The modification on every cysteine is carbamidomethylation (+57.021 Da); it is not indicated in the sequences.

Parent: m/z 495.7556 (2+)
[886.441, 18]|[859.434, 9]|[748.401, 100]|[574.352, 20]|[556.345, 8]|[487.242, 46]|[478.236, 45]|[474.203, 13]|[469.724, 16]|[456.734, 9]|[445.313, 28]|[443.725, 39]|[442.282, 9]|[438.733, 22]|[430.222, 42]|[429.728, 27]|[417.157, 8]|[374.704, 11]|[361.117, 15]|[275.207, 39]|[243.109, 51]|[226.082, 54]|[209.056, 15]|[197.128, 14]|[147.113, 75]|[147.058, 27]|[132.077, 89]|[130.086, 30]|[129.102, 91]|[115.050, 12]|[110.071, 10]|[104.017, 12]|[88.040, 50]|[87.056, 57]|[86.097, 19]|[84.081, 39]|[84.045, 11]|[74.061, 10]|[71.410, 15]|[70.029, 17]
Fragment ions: none
First choice: no confident match

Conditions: The sample was obtained from Homo sapiens. The mass spectrometer was Q Exactive.